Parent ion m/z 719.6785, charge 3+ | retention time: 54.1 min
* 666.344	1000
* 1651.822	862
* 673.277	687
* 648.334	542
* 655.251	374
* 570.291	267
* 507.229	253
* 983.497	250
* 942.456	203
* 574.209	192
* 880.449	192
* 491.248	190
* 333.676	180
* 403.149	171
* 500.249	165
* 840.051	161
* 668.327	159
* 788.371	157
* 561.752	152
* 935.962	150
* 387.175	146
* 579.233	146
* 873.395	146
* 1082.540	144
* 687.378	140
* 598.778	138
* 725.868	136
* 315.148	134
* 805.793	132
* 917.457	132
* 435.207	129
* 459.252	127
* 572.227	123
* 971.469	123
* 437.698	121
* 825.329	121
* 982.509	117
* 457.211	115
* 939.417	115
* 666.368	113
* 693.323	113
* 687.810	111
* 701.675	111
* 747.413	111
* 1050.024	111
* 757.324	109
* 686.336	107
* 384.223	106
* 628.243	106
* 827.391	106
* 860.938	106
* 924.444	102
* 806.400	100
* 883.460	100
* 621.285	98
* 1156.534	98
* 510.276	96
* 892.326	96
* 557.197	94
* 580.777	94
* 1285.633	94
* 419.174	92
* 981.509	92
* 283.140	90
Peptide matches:
  TDADGNVISTTTTDVPTSFSK - 90%
Modifications: none
Elemental formula: C90H145N23O38
Precursor mass error: +0.7 ppm
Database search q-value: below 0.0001
From protein: Porin (SAMN05444388_101124, A0A1M5FVJ1)
Residues: 310-330
Species: Flavobacterium johnsoniae
Neutral mass: 2156.014 Da
Stretches of unproven order: T1-D4, G5-N6, D14-V15, P16-K21
Annotated peaks:
  333.676 y6++
  384.223 int(GNVI)
  403.149 b4
  491.248 y9++
  574.209 b6
  648.334 y6-H2O
  666.344 y6
  673.277 b7
  686.336 y13++
  747.413 y7-H2O
  873.395 b9
  880.449 y8
  1082.540 y10

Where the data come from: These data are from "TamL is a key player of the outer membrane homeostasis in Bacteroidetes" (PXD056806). The sample was obtained from Flavobacterium johnsoniae. Digestion enzyme: trypsin. Measured on timsTOF Pro.